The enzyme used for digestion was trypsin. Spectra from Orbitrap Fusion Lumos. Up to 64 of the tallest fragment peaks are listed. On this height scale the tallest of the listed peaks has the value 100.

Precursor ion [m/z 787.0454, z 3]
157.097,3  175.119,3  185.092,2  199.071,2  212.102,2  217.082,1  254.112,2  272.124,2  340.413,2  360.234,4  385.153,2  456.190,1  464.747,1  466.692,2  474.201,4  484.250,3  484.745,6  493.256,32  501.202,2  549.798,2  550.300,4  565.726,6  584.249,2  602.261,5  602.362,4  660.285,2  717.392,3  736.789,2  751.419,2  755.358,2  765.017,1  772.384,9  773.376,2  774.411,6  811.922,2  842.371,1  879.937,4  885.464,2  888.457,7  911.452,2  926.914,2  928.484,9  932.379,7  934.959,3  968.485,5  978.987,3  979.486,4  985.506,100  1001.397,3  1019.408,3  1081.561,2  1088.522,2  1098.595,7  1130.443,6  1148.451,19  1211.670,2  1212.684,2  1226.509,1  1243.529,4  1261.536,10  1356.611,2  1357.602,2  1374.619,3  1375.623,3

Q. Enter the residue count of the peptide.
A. 22 residues.

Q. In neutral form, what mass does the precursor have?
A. 2358.114 Da, i.e. (m/z − 1.00728) × 3.

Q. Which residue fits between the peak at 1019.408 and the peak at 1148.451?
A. Here the gap is 129.043, a match for glutamate (E) with its residue mass of 129.043.

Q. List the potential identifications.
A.
1. SPSMAQDSGASELLPNGDLEK[Carbamidomethyl]R (prob. 85%)

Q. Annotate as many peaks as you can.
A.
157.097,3[a2]  175.119,3[y1]  185.092,2[b2]  199.071,2[int. SE-H2O]  212.102,2[int. PN]  217.082,1[int. SE]  254.112,2[b3-H2O]  272.124,2[b3]  340.413,2[none]  360.234,4[y2]  385.153,2[b4-H2O]  456.190,1[b5-H2O]  464.747,1[none]  466.692,2[none]  474.201,4[b5]  484.250,3[y8-H2O^2]  484.745,6[y8-NH3^2]  493.256,32[y8^2]  501.202,2[none]  549.798,2[y9^2]  550.300,4[none]  565.726,6[none]  584.249,2[b6-H2O]  602.261,5[b6]  602.362,4[y4]  660.285,2[none]  717.392,3[y5]  736.789,2[none]  751.419,2[none]  755.358,2[none]  765.017,1[none]  772.384,9[none]  773.376,2[none]  774.411,6[y6]  811.922,2[none]  842.371,1[none]  879.937,4[none]  885.464,2[none]  888.457,7[y7]  911.452,2[none]  926.914,2[none]  928.484,9[none]  932.379,7[b10]  934.959,3[y17-NH3^2]  968.485,5[y8-NH3]  978.987,3[y18^2]  979.486,4[y18^2 13C]  985.506,100[y8]  1001.397,3[b11-H2O]  1019.408,3[b11]  1081.561,2[y9-NH3]  1088.522,2[none]  1098.595,7[y9]  1130.443,6[b12-H2O]  1148.451,19[b12]  1211.670,2[y10]  1212.684,2[none]  1226.509,1[none]  1243.529,4[b13-H2O]  1261.536,10[b13]  1356.611,2[b14-H2O]  1357.602,2[b14-NH3]  1374.619,3[b14]  1375.623,3[b14 13C]

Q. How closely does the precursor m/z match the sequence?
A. The calculated m/z comes out at 787.0447, for an error of +0.9 ppm.

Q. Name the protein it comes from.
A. DNA (cytosine-5)-methyltransferase 3A (DNMT3A, Q9Y6K1), residues 75 to 96.